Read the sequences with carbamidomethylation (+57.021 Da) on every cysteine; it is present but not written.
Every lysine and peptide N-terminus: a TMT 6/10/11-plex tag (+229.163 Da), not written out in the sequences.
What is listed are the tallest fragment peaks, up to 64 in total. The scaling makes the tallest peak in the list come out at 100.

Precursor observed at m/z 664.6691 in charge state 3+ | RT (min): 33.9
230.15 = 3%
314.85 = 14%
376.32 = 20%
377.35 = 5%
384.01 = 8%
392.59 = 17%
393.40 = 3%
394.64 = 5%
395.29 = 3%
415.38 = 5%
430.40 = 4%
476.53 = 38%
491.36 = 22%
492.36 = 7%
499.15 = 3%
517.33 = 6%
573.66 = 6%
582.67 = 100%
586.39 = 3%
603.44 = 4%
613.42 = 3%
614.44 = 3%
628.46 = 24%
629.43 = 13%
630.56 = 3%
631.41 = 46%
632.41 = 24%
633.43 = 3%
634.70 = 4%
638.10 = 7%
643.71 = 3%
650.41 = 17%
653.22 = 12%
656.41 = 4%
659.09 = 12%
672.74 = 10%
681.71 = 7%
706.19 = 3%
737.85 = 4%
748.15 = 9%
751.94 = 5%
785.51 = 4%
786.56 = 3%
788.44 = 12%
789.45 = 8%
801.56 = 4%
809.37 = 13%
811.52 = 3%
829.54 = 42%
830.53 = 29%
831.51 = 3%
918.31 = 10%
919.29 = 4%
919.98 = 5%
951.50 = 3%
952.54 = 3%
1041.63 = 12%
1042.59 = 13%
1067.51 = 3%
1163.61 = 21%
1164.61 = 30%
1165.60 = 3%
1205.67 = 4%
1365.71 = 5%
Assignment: SLSNPTPDYCHDK (confident, 99%)
Modifications: only the fixed ones
Chemical formula: C80[13C]8H136N20[15N]2O28S
Calculated mass: 1990.9824 Da
Precursor error: +1.5 ppm
Share of listed intensity explained: 64%
Bonds covered: 9 of 12
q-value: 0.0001
Protein's organism: Homo sapiens
Measured neutral mass: 1990.985 Da
Residues whose order the peaks leave open: S1-L2, P5-T6, P7-D8
What each peak is: 376.32 y1, 491.36 y2, 628.46 y3, 314.85 y3++, 788.44 y4, 951.50 y5, 476.53 y5++, 1163.61 y7, 582.67 y7++, 430.40 b2, 517.33 b3, 631.41 b4, 829.54 b6, 415.38 b6++, 1041.63 b8, 613.42 b4-H2O, 811.52 b6-H2O, 659.09 parent-H2O+++, 377.35 y1 M+1, 492.36 y2 M+1, 629.43 y3 M+1, 632.41 b4 M+1, 830.53 b6 M+1

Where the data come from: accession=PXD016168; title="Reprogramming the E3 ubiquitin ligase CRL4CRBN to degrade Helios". Sample species: Homo sapiens. Experimental condition: run type: fraction series; strain: Jurkat; material: cells; health: T-cell acute lymphoblastic leukemia cell line; time: 4 hours; tmt channels: vehicle (DMSO) x3, ALV1 1 µM, ALV2 1 µM; fraction: 11. Digestion was done with trypsin. The instrument was Orbitrap Fusion Lumos, and the fragmentation method was CID. The fragment scans are low resolution (about ±0.5 m/z).